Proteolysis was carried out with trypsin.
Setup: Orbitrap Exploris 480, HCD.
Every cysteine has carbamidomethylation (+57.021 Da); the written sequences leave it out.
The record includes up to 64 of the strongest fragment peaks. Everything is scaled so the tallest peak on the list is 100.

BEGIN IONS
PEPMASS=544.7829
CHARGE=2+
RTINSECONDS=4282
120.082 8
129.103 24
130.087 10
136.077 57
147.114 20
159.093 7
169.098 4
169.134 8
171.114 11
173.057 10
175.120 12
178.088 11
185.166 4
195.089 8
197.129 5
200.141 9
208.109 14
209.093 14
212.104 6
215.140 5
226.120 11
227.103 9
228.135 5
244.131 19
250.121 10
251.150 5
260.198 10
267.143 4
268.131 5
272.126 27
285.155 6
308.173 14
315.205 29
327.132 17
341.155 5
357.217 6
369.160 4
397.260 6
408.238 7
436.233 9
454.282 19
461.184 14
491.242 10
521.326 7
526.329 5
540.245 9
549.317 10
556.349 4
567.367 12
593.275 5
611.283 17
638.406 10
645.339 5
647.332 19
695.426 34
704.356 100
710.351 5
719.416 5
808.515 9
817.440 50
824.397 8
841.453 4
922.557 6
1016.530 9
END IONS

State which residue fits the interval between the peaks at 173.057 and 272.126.
The gap equals 99.069 and corresponds to valine (V), which has a residue mass of 99.068.

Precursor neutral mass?
That works out to 1087.551 Da: (m/z − 1.00728) × 2.

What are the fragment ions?
704.356: y7+, 817.440: y8+, 272.126: b3+, 244.131: a3+, 647.332: y6+, 175.120: y1+, 491.242: y4+, 173.057: b2+, 228.135: int LGG

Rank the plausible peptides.
#1 N(deam)GVLGGVCGVR | confident, 98%

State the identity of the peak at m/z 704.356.
m/z 704.356 is y7+: the last 7 residues (GGVCGVR), charge 1+.